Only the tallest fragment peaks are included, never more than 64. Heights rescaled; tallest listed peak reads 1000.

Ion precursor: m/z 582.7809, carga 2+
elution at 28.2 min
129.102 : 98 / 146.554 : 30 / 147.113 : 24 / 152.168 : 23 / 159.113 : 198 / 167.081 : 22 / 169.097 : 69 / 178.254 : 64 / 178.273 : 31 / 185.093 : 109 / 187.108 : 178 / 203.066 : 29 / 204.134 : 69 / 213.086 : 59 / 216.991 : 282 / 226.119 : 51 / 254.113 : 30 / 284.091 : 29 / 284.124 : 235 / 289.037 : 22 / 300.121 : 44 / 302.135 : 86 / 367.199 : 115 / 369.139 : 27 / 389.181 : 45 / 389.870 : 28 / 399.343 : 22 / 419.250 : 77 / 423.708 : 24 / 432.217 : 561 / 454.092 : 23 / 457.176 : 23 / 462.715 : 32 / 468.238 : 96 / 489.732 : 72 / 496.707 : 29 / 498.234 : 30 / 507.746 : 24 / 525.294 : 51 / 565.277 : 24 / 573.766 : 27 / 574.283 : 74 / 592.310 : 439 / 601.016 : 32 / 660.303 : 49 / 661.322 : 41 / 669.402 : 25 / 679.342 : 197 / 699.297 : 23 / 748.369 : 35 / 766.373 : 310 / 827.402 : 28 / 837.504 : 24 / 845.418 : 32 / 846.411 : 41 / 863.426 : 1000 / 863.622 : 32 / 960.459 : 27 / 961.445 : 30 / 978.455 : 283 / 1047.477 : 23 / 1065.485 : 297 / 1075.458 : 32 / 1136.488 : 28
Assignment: VSDPSSPQYGK
Match confidence: 99%
Molecular formula: C50H77N13O19
Precursor error: +1.2 ppm
From protein: Tripeptidyl-peptidase 1 (TPP1, O14773)
Protein positions: 68-78
Protein's organism: Homo sapiens
Order not shown by the fragments: P7-Q8
Interpreted peaks: 863.426 = y8 | 432.217 = y8²⁺ | 592.310 = y5 | 766.373 = y7 | 1065.485 = y10 | 978.455 = y9 | 284.124 = b3-H2O | 159.113 = a2 | 679.342 = y6 | 187.108 = b2 | 367.199 = y3 | 185.093 = PS internal | 129.102 = y1-H2O | 302.135 = b3 | 489.732 = y9²⁺ | 169.097 = b2-H2O | 204.134 = y2 | 213.086 = DP internal | 226.119 = PQ internal | 660.303 = PSSPQY internal | 389.181 = PQY internal | 300.121 = SDP internal | 748.369 = y7-H2O | 845.418 = y8-H2O | 203.066 = SD internal | 423.708 = y8-NH3²⁺ | 147.113 = y1 | 1047.477 = y10-H2O | 167.081 = PS-H2O internal

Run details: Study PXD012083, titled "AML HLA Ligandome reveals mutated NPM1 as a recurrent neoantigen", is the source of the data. The sample derives from Homo sapiens. Sample conditions: clinical group: acute myeloid leukemia; extract: HLA-bound peptides (immunoprecipitation). Was there a digestion step? No, the peptides were measured without protease treatment. How were the ions fragmented? By HCD.